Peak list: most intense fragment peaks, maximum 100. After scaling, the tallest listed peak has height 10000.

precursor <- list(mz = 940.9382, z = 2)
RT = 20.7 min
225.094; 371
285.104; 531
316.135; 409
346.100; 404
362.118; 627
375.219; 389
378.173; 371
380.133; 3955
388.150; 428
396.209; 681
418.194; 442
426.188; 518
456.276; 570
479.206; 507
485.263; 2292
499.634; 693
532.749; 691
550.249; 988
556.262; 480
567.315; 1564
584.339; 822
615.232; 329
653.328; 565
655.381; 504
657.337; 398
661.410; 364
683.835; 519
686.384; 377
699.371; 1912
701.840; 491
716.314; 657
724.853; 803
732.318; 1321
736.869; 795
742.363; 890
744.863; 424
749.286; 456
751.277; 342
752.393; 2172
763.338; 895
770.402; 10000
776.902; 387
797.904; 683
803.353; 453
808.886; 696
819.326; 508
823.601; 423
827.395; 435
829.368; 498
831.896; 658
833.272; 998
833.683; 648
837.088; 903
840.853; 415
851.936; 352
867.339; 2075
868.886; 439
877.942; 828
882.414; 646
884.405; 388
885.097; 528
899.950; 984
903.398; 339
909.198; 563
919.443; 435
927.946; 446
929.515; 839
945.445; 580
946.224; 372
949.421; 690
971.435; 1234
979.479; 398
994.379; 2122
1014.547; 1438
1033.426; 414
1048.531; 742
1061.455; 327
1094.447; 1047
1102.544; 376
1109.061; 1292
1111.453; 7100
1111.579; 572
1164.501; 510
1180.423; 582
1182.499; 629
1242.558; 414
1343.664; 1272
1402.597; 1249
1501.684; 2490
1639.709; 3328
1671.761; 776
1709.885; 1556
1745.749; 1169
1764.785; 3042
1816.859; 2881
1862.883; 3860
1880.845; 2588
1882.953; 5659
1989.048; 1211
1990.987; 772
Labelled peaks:
  550.249 y5
  867.339 y8
  1111.453 y10
  1182.499 y11
  1639.709 y16
  485.263 b5
  584.339 b6
  699.371 b7
  770.402 b8
  1164.501 y11-H2O
  567.315 b6-NH3
  752.393 b8-H2O
  1745.749 b17-H2O
  1880.845 parent
Candidate peptides:
  QLATAVDAPFSDDAVDM(ox)V, 90%
Modified residues: oxidation on M17
Formula: C80H125N19O31S
Mass error: +5.8 ppm
Backbone bonds with an ion: 7 of 17
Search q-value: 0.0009
Source protein: Phosphorylated adapter RNA export protein (CELE_Y71H2B.2, Q9N4E8)
Position in protein: 324-341
Organism: Caenorhabditis elegans
Measured neutral mass: 1879.862 Da

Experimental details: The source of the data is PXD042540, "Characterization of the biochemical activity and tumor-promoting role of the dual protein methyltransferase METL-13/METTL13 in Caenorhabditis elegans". Origin (species): Caenorhabditis elegans. Digestion protease: Glu-C.